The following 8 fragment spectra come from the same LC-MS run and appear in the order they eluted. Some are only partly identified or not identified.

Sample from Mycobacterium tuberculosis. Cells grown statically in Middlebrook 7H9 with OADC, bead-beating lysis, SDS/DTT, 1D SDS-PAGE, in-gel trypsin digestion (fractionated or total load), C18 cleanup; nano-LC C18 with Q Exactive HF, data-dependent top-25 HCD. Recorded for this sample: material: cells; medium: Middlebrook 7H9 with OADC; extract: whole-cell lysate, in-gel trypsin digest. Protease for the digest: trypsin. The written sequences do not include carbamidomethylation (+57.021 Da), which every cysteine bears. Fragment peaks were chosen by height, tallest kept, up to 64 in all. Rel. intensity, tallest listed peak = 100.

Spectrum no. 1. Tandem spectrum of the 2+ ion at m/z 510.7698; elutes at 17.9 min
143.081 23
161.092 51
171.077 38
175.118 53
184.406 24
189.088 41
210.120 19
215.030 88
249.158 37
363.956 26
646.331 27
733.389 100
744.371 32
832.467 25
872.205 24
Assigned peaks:
175.118 y1
733.389 y6
832.467 y7
189.088 b2
171.077 b2-H2O
161.092 a2
Peptide call: STVSEQTLR
Posterior probability: 90%
Monoisotopic mass: 1019.5247 Da | Precursor error: +0.3 ppm | Explained intensity: 51% | Cleavages seen: 3 of 8 | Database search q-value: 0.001

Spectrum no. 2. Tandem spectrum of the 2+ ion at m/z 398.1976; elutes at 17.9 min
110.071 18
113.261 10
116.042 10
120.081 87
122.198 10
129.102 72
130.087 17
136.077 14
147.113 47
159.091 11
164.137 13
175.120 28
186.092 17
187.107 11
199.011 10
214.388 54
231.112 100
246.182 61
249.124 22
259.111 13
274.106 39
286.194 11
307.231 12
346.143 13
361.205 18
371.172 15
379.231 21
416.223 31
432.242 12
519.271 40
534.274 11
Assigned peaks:
147.113 y1
246.182 y2
361.205 y3
432.242 y4
519.271 y5
129.102 y1-H2O
130.087 y1-NH3
259.111 b2-H2O
346.143 b3-H2O
249.124 a2
120.081 immonium F
Peptide call: EFSADVK
Posterior probability: 99%
Monoisotopic mass: 794.3810 Da | Precursor error: -0.5 ppm | Explained intensity: 47% | Cleavages seen: 5 of 6 | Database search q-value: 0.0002

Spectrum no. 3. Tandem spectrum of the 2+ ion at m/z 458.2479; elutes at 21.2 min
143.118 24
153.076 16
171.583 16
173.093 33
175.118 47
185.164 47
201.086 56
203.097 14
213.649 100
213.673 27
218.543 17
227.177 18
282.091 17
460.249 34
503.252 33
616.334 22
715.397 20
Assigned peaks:
175.118 y1
503.252 y5
616.334 y6
715.397 y7
201.086 b2
173.093 a2
Peptide call: AEVIAAADR
Posterior probability: 99%
Monoisotopic mass: 914.4821 Da | Precursor error: -1.0 ppm | Explained intensity: 39% | Cleavages seen: 4 of 8 | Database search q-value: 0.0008

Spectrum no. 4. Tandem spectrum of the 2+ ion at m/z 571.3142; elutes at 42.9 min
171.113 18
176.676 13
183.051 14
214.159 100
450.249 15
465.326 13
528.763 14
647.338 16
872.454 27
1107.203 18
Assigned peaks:
647.338 y5
872.454 y7
171.113 b2
Peptide call: VAVPQLTEER
Posterior probability: 90%
Monoisotopic mass: 1140.6139 Da | Precursor error: -0.0 ppm | Explained intensity: 25% | Cleavages seen: 3 of 9 | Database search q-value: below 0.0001

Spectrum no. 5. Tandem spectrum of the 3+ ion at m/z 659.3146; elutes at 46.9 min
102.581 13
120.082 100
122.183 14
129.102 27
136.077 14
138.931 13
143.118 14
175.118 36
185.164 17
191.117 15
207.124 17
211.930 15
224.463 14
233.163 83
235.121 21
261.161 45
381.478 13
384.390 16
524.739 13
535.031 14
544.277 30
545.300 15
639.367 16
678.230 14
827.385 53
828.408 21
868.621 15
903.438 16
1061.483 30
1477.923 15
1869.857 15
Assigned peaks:
175.118 y1
544.277 y5
827.385 y8
261.161 b2
233.163 a2
207.124 int(PH-CO)
235.121 int(PH)
120.082 immonium F
Peptide call: IFFDSGFTPHPGEPGSQR
Posterior probability: 60%

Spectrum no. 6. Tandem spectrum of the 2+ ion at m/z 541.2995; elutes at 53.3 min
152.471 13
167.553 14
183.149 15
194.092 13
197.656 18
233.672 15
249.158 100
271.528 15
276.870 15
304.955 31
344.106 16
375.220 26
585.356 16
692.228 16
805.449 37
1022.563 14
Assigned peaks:
375.220 y3
585.356 y5
805.449 y7
249.158 a2
Peptide call: YLYGPLLDK
Posterior probability: 90%
Monoisotopic mass: 1080.5855 Da | Precursor error: -1.0 ppm | Explained intensity: 48% | Cleavages seen: 3 of 8 | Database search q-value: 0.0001

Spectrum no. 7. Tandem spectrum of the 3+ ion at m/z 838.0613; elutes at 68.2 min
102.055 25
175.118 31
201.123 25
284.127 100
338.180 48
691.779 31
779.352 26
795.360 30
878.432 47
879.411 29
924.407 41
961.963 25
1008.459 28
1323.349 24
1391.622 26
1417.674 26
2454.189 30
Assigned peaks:
175.118 y1
338.180 y2
795.360 y6
924.407 y7
1391.622 y12
879.411 b8
1008.459 b9
102.055 immonium E
Peptide call: LGETYDTVEIPADLAEQAEEYR
Posterior probability: 90%
Monoisotopic mass: 2511.1653 Da | Precursor error: -1.3 ppm | Explained intensity: 43% | Cleavages seen: 7 of 21 | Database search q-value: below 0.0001

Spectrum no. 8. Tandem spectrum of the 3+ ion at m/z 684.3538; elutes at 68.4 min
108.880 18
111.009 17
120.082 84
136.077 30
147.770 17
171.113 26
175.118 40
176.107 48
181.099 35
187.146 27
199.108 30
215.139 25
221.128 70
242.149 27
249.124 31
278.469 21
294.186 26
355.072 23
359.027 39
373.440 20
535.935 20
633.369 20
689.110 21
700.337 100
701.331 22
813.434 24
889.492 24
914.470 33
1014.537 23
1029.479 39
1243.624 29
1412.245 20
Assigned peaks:
175.118 y1
700.337 y6
813.434 y7
914.470 y8
1029.479 y9
1243.624 y11
249.124 b2
221.128 a2
171.113 int(TP-CO)
181.099 int(TP-H2O)
187.146 int(TL-CO)
199.108 int(TP)
215.139 int(TL)
120.082 immonium F
Peptide call: FTPTLTFTLDTISDSVHR
Posterior probability: 90%
Monoisotopic mass: 2050.0371 Da | Precursor error: +1.2 ppm | Explained intensity: 58% | Cleavages seen: 7 of 17 | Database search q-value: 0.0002